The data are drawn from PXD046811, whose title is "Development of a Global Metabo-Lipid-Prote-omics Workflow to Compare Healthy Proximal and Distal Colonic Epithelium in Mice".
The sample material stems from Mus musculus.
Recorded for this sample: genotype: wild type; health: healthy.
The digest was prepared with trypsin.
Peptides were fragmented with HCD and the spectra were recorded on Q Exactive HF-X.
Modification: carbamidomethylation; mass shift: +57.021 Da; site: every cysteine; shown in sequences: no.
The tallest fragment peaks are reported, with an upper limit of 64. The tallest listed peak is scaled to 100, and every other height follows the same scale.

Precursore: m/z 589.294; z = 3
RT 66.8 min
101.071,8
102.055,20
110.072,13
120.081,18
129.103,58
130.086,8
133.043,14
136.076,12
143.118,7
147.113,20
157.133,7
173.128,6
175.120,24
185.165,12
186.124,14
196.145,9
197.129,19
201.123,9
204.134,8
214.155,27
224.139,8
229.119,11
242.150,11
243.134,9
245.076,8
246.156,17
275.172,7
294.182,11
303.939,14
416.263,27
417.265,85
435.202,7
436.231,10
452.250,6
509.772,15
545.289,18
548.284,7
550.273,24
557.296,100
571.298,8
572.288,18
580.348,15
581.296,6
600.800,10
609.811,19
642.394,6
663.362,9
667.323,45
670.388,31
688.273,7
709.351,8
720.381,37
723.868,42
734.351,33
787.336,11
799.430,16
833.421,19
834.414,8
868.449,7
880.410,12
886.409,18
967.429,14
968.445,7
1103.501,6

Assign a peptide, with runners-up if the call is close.
  RVETALESCGLNFNR - 99%

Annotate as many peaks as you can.
175.120	y1 +R
436.231	y3 +FN
550.273	y4 +N
663.362	y5 +L
720.381	y6 +G
880.410	y7 +C
967.429	y8 +S
557.296	b5
670.388	b6 +L
799.430	b7 +E
1103.501	b10 +SCG
120.081	b2-17(2+)
868.449	b8-18
642.394	a6
102.055	immonium E
133.043	immonium C(cam)

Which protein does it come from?
1-phosphatidylinositol 4,5-bisphosphate phosphodiesterase beta-3 (Plcb3, P51432), residues 185 to 199.

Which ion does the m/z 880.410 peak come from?
m/z 880.410 corresponds to y7, i.e. the last 7 residues (CGLNFNR), charge 1+.

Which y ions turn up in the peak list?
y1, y3, y4, y5, y6, y7 and y8.